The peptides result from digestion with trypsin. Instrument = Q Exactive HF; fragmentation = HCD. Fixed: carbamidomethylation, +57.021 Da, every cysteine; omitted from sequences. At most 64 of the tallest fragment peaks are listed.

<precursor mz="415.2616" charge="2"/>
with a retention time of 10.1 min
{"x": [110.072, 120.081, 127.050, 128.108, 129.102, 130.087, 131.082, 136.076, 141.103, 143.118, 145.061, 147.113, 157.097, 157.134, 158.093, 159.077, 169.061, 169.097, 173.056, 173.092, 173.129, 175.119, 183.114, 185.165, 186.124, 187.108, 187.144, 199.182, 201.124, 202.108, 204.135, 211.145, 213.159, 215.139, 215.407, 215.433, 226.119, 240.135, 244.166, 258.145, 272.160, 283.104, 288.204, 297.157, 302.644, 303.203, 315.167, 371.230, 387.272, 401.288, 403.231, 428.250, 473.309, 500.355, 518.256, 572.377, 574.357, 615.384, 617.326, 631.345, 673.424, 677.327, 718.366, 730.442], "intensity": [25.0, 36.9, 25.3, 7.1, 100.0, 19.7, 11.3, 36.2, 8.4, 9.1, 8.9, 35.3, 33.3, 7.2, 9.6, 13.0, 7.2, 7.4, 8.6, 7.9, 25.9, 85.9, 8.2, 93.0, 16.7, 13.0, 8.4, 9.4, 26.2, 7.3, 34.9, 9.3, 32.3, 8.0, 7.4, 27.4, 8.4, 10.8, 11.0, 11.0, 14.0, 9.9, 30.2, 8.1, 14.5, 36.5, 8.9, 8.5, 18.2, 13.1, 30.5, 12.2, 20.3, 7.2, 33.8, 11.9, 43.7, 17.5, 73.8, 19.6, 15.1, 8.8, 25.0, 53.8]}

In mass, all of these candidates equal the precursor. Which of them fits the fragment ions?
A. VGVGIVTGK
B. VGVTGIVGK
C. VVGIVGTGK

B, which is VGVTGIVGK.

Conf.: 99%
What each peak is: 147.113 is y1 +K; 204.135 is y2 +G; 303.203 is y3 +V; 473.309 is y5 +GI; 574.357 is y6 +T; 673.424 is y7 +V; 730.442 is y8 +G; 157.097 is b2 +VG; 130.087 is y1-NH3; 186.124 is y2-H2O; 187.108 is y2-NH3; 129.102 is a2; 240.135 is internal-GVT-H2O; 258.145 is internal-GVT; 272.160 is internal-TGI; 315.167 is internal-GVTG; 371.230 is internal-VTGI